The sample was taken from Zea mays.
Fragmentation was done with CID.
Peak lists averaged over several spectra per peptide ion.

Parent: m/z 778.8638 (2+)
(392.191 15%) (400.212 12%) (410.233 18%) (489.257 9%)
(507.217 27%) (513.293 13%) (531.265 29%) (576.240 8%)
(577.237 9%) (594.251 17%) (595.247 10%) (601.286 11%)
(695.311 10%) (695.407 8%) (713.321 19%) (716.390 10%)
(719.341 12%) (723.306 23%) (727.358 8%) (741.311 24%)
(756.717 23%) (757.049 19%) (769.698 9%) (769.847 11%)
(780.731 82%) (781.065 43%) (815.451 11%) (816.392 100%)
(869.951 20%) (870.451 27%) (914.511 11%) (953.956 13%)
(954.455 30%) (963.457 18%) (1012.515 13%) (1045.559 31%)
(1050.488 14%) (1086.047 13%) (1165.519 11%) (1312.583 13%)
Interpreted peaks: 531.265 is y4 | 719.341 is y6 +ST | 816.392 is y7 +P | 963.457 is y8 +F | 1050.488 is y9 +S | 1165.519 is y10 +D | 1312.583 is y11 +F | 392.191 is b3 +PFF | 507.217 is b4 +D | 594.251 is b5 +S | 741.311 is b6 +F | 576.240 is b5-H2O | 723.306 is b6-H2O | 713.321 is a6 | 769.847 is p-H2O(2+) | 595.247 is b5+i
Proposed sequence: PFFDSFPSTPMQR
Confidence in the match: high
Not ruled out: none in contention
Molecular formula: C72H101N17O20S
Theoretical neutral mass: 1555.7129 Da
Share of listed intensity explained: 44%
Order not fixed by the main ion series: P1-F2, S8-T9, P10-R13